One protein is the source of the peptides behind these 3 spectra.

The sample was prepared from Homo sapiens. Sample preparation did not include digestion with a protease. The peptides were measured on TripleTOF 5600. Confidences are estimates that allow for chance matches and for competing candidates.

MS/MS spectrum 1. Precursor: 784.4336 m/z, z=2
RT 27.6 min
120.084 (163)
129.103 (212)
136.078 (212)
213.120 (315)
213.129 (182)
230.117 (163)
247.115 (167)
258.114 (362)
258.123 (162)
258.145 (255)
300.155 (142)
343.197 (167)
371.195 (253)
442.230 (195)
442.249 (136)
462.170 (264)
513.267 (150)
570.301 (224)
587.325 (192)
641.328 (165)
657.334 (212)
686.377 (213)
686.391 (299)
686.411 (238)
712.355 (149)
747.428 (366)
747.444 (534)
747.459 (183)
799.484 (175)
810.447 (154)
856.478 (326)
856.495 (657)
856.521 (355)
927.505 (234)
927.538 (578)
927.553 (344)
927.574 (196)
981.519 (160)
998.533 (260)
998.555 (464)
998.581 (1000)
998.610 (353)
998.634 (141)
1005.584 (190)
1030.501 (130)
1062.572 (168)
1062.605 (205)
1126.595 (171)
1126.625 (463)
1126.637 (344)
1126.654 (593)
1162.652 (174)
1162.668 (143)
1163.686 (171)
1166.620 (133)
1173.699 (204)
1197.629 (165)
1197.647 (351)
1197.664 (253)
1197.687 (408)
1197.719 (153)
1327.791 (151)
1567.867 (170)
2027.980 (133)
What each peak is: 587.33 y6, 686.39 y7 +V, 799.48 y8 +L, 856.50 y9 +G, 927.54 y10 +A, 998.58 y11 +A, 1126.64 y12 +Q, 1197.66 y13 +A, 371.20 b4, 442.23 b5 +A, 641.33 b7 +QA, 712.36 b8 +A, 981.52 b11 +GLV, 1166.62 b13 +NA, 570.30 y6-NH3, 230.12 a3, 343.20 a4, 1567.87 precursor, 300.16 internal DAL
Proposed sequence: ADALAQAAGLVNAGRIG
Reliability: confident, 99%

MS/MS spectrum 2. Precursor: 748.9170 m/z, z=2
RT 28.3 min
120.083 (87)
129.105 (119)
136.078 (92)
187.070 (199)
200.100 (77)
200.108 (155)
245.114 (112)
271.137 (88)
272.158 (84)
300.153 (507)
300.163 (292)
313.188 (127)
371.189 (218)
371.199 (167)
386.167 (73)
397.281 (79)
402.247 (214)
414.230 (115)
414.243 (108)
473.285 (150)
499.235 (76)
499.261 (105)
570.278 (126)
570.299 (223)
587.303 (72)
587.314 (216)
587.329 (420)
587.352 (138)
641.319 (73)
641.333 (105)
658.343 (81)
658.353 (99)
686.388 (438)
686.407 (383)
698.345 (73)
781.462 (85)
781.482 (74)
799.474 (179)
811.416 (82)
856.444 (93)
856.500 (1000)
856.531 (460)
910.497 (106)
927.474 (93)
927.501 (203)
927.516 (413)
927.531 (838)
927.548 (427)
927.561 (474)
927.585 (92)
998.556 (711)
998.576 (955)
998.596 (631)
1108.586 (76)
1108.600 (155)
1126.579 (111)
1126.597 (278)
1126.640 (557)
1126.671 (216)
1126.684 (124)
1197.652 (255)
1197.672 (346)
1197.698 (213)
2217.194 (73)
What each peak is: 402.25 y4, 473.29 y5 +A, 587.33 y6 +N, 686.39 y7 +V, 799.47 y8 +L, 856.50 y9 +G, 927.53 y10 +A, 998.58 y11 +A, 1126.64 y12 +Q, 1197.67 y13 +A, 187.07 b2 +DA, 300.15 b3 +L, 371.19 b4 +A, 499.26 b5 +Q, 570.28 b6 +A, 641.32 b7 +A, 698.35 b8 +G, 811.42 b9 +L, 910.50 b10 +V, 570.30 y6-NH3, 272.16 a3, 271.14 internal AQA, 313.19 internal LAQ
Proposed sequence: DALAQAAGLVNAGRIG
Reliability: confident, 99%

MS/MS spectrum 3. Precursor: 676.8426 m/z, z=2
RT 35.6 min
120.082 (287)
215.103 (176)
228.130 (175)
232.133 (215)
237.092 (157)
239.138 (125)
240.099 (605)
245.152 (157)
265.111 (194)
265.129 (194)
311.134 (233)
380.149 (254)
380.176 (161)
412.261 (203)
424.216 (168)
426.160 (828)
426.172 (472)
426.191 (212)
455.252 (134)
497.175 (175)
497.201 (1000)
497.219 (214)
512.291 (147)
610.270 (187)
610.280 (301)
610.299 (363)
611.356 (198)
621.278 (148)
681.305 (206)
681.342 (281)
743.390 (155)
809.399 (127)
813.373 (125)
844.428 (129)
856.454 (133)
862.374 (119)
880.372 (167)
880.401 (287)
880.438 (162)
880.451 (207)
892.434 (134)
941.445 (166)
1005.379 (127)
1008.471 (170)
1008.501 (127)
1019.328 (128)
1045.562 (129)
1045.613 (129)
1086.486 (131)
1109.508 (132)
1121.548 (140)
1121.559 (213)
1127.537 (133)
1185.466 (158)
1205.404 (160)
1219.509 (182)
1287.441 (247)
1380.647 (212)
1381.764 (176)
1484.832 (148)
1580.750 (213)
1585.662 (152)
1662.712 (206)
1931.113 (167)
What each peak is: 232.13 y2 +VN, 743.39 y8, 240.10 b2 +(pyro)-QQ, 311.13 b3 +A, 426.16 b4 +D, 497.20 b5 +A, 610.28 b6 +L, 880.40 b9 +AQA, 1008.47 b11 +AG, 1121.56 b12 +L, 215.10 y2-NH3
Proposed sequence: (pyro)-QQADALAQAAGLVN
Reliability: confident, 99%

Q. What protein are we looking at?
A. Proprotein convertase subtilisin/kexin type 7 (PCSK7, Q16549).

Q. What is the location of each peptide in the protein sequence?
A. QQADALAQAAGLVN (72-85), ADALAQAAGLVNAGRIG (74-90), DALAQAAGLVNAGRIG (75-90).

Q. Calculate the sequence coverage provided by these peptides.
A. Coverage 2% (19/785 residues).